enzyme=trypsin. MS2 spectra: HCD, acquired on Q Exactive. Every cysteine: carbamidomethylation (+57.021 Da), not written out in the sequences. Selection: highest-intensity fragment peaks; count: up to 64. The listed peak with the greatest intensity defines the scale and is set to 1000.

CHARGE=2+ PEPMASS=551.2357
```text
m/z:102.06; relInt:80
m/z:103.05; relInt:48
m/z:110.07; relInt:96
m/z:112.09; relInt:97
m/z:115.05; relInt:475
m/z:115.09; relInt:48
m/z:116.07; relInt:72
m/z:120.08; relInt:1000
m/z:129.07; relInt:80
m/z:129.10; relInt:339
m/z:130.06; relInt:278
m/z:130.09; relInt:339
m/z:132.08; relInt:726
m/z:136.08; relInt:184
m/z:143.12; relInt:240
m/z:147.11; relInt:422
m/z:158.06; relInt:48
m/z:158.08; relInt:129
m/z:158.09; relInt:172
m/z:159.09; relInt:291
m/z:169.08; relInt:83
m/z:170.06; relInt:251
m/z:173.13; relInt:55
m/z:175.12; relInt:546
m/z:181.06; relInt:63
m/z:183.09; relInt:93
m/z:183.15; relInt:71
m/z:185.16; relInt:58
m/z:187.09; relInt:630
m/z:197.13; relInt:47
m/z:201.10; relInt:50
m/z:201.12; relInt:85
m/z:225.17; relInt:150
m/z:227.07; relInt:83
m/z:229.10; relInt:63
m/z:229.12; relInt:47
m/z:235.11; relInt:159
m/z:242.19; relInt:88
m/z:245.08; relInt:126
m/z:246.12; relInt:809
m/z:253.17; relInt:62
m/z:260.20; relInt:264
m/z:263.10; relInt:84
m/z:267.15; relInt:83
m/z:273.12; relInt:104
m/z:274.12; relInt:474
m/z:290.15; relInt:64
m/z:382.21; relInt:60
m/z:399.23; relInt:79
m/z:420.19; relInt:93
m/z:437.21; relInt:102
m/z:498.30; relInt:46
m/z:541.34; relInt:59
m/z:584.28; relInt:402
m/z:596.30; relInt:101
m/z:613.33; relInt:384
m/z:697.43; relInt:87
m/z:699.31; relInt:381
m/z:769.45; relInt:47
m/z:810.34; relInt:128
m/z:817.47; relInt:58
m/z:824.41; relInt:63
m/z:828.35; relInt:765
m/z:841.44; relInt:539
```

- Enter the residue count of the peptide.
  Number of residues: 8.

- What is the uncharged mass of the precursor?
  1100.457 Da, where the mass equals 2 times (m/z − 1.00728).

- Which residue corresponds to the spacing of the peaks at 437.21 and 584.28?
  Observed difference: 147.07. Matching residue: phenylalanine (F). Residue mass: 147.07.

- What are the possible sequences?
  SWEDFFDR
Match probability: 99%
Other contenders: none in contention

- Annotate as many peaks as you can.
  y1 (175.12); y2 (290.15); y3 (437.21); y4 (584.28); y5 (699.31); y6 (828.35); b2 (274.12); y1-NH3 (158.09); y2-NH3 (273.12); y3-NH3 (420.19); y6-H2O (810.34); a2 (246.12); internal ED-H2O (227.07); internal DF-CO (235.11); internal ED (245.08); internal DF (263.10); immonium E (102.06); immonium R-NH3 (112.09); immonium F (120.08); immonium W (159.09)
Probable co-eluting peptide: RLEVDIDIK, charge 2, m/z 550.82; its peaks: y1 (147.11); y2 (260.20); b3 (399.23); b4 (498.30); b5 (613.33); b7 (841.44)